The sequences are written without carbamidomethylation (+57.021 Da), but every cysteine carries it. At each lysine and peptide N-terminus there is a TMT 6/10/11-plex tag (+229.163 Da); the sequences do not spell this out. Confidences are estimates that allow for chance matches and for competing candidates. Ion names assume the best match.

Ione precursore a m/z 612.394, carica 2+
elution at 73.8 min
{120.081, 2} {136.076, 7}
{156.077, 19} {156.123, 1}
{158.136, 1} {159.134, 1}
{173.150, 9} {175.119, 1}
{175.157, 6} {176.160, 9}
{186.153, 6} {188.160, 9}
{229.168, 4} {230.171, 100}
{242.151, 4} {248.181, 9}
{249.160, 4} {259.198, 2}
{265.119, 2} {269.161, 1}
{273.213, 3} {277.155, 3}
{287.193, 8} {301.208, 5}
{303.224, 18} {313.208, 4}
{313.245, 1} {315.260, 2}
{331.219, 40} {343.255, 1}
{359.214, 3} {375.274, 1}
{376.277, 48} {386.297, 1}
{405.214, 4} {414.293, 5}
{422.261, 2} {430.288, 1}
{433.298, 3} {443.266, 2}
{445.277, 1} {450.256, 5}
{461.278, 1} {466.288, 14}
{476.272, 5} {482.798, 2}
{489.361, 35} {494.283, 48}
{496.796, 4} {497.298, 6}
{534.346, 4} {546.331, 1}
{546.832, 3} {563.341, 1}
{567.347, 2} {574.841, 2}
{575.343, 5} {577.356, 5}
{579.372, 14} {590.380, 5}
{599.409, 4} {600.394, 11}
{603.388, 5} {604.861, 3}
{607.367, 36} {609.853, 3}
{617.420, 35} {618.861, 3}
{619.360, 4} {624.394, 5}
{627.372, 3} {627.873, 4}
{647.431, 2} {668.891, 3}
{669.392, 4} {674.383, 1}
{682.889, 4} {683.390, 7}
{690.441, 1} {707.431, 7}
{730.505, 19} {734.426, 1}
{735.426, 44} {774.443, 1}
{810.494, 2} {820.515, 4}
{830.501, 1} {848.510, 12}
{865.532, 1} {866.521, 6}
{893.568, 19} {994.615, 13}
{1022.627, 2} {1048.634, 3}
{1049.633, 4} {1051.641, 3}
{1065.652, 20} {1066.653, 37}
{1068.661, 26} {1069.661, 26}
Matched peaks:
cleaved tag 230.171
y1 376.277
b6 848.510
immonium Y 136.076
b3 577.356
b1 301.208
b2 414.293
precursor-H2O(2+) 603.388
y3 534.346
a6 820.515
y2 433.298
a1 273.213
y4 647.431
y5 810.494
b4 690.441
a2 386.297
b6-H2O 830.501
Likeliest peptide: ALYITGK (confidence 0.90)
PTMs: only the fixed ones | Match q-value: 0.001 | Source protein: Intermembrane lipid transfer protein VPS13A (Vps13a, Q5H8C4) | Location: 1110-1116 | Observed mass: 1222.773 Da | Order taken from the database: none

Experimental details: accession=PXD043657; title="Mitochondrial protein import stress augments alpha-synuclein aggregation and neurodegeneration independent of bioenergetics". This one is from Mus musculus. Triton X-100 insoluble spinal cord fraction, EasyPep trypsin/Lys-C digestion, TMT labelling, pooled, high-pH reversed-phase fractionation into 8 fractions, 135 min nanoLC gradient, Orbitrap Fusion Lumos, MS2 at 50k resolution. Digested with trypsin. The experiment used Orbitrap Fusion Lumos as its mass spectrometer.